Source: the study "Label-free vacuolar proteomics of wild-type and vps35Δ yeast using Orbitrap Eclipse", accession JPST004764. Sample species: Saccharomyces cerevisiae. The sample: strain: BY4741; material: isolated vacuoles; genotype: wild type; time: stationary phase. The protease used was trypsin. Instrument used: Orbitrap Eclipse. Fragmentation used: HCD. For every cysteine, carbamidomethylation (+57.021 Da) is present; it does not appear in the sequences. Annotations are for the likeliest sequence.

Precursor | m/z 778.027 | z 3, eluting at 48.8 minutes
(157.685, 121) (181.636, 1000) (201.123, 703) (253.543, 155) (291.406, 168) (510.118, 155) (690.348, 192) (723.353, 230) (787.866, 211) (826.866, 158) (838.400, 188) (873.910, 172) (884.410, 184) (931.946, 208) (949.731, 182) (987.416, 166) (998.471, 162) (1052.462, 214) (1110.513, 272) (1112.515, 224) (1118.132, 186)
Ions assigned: y6 690.35 | y8 884.41 | y10 1112.52 | y13++ 723.35 | y14++ 787.87 | y15++ 838.40 | y16++ 873.91 | y20++ 1052.46 | b19++ 987.42 | a2 201.12
Assignment: DLGGQDATESFVDIGHSDEALR
Probability correct: 90%
PTMs: none
Formula: C97H150N28O39
Calculated monoisotopic mass: 2331.0615 Da
Matched intensity: 47%
Cleavages seen: 9 of 21
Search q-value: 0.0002
Protein: Cytochrome b5 (CYB5, P40312)
Position in protein: 46-67
Organism: Saccharomyces cerevisiae
Specificity: one end was not made by the enzyme